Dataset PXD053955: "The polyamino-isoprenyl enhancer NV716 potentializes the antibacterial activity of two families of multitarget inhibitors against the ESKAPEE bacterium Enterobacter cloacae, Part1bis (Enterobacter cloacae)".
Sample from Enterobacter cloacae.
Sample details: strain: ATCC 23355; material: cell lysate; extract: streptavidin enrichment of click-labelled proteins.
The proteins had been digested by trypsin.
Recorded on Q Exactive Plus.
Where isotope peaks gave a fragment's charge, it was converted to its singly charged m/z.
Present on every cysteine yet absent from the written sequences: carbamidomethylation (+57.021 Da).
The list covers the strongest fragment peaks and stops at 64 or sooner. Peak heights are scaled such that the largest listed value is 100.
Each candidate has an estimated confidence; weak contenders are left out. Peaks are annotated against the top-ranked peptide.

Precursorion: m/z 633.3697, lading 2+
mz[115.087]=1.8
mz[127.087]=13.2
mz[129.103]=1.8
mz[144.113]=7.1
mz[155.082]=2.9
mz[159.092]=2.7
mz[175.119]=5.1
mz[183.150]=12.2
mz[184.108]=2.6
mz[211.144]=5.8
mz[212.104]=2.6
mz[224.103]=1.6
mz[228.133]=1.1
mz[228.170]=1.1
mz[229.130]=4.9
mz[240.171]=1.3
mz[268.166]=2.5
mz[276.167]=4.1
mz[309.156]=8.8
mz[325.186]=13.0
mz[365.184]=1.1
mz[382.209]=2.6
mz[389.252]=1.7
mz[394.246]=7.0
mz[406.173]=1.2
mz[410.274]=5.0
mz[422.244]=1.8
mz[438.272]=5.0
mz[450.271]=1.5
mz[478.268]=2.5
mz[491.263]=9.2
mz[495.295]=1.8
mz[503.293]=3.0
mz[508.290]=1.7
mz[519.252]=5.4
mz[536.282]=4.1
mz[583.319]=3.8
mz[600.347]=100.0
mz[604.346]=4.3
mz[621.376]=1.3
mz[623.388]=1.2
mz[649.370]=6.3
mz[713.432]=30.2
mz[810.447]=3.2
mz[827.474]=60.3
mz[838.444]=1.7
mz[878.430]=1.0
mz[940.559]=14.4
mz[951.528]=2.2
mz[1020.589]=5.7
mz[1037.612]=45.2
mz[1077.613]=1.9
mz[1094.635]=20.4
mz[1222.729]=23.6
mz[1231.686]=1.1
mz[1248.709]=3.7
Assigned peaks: 127.087 [GP-28 internal], 144.113 [a1], 155.082 [GP internal], 175.119 [y1], 183.150 [PL-28 internal], 211.144 [PL internal], 212.104 [b2-17], 228.133 [LN internal], 229.130 [b2], 268.166 [GPL internal], 276.167 [y2], 309.156 [b3-17], 325.186 [b6-17^2+], 382.209 [GPLN internal], 389.252 [y3], 422.244 [b4-17], 438.272 [PLNL internal], 503.293 [y4], 536.282 [b5-17], 583.319 [y5-17], 600.347 [y5], 649.370 [b6-17], 713.432 [y6], 810.447 [y7-17], 827.474 [y7], 940.559 [y8], 1020.589 [y9-17], 1037.612 [y9], 1077.613 [y10-17], 1094.635 [y10]
Possible identities:
  [+43.0058]-KGPLNLPNLTR, probability 0.55
  K[+43.0058]GPLNLPNLTR, probability 0.35
The site of the modification is ambiguous.
Protein's organism: Enterobacter cloacae